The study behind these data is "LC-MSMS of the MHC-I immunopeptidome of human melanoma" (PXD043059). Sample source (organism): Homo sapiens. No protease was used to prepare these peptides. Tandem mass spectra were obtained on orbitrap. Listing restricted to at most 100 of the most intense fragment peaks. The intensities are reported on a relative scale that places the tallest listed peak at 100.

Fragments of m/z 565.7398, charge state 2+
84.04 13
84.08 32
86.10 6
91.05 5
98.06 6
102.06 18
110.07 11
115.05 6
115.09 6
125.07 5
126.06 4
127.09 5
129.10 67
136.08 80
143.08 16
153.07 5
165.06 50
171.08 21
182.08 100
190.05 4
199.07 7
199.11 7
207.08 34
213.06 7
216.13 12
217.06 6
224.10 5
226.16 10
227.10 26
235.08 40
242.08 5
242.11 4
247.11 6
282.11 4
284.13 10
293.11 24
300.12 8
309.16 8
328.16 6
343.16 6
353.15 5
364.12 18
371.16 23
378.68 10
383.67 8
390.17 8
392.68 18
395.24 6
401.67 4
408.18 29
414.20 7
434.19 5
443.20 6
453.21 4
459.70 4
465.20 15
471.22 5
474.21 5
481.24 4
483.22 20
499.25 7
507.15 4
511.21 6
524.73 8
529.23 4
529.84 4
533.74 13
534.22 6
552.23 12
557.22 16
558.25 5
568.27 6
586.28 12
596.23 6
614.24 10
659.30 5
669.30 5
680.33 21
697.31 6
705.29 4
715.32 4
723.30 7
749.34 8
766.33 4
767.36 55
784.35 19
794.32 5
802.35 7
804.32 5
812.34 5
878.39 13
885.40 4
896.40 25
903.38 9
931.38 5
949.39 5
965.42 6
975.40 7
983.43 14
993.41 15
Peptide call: M(ox)SESKSGPEY
Conf.: 99%
Could also be: none
PTMs: oxidation on M1
Elemental formula: C46H71N11O20S
Calculated monoisotopic mass: 1129.4598 Da
Precursor mass error: +4.7 ppm
Bonds covered: 8 of 9
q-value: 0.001
Protein match: V-type proton ATPase 16 kDa proteolipid subunit c (ATP6V0C, P27449)
Location: 1-10
Taxon: Homo sapiens
Residues the ladder does not order: P8-E9
What each peak is: 182.08 (y1); 136.08 (immonium Y); 767.36 (y7); 235.08 (b2); 207.08 (a2); 84.08 (immonium K-NH3); 408.18 (y3); 227.10 (int. PE); 896.40 (y8); 293.11 (y2-H2O); 371.16 (int. SGPE); 680.33 (y6); 171.08 (b2-CH4SO); 483.22 (y9-H2O(2+)); 102.06 (immonium E); 364.12 (b3); 557.22 (precursor-NH3(2+)); 465.20 (y4); 983.43 (y9); 84.04 (immonium E-H2O); 533.74 (precursor-CH4SO(2+)); 878.39 (y8-H2O); 216.13 (int. SK); 552.23 (y5); 284.13 (int. GPE); 390.17 (y3-H2O); 749.34 (y7-H2O); 300.12 (b3-CH4SO); 199.11 (int. PE-CO); 723.30 (b7); 965.42 (y9-H2O); 534.22 (y5-H2O); 217.06 (b2-H2O); 659.30 (b7-CH4SO); 353.15 (b7-H2O(2+)); 949.39 (b9); 931.38 (b9-H2O); 224.10 (int. SGP-H2O); 401.67 (b8-H2O(2+)); 242.11 (int. SGP); 885.40 (b9-CH4SO); 705.29 (b7-H2O)